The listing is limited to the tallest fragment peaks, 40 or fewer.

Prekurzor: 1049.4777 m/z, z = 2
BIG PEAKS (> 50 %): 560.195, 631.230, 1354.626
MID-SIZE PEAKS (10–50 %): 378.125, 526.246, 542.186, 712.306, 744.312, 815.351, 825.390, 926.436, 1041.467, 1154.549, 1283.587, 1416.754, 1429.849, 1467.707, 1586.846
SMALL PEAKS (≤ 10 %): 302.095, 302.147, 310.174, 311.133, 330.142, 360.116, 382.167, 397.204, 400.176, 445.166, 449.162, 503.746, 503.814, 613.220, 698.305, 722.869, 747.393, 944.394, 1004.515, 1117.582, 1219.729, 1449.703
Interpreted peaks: 302.095 internal-DDA, 302.147 a3, 310.174 y2, 330.142 b3, 378.125 internal-FDD, 397.204 y3, 445.166 b4, 449.162 internal-AFDD, 526.246 y4, 542.186 b5-H2O, 560.195 b5, 613.220 b6-H2O, 631.230 b6, 712.306 y6, 744.312 b7, 815.351 b8, 825.390 y7, 926.436 y8, 944.394 b9, 1041.467 y9, 1154.549 y10, 1283.587 y11, 1354.626 y12, 1449.703 y13-H2O, 1467.707 y13
Plausible peptides:
1. [Gln->pyro-Glu]-QAFDDAIAELDTLGEESYK | 99%
Modifications: cyclisation to pyroglutamate on the N-terminus; Chemical formula: C92H136N20O36; Calculated monoisotopic mass: 2096.9426 Da; Precursor mass error: -0.8 ppm; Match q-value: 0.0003; Precursor neutral mass: 2096.941 Da; Residues whose order the peaks leave open: Q1-F3, G14-E15, Y18-K19

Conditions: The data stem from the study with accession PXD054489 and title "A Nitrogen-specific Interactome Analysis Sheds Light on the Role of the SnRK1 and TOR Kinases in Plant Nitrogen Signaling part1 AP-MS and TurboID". The biological source of the sample is Arabidopsis thaliana. Recorded for this sample: strain: PSB-D cell culture; material: cell suspension culture cells. Proteolysis was carried out with trypsin. For these measurements the instrument was Q Exactive.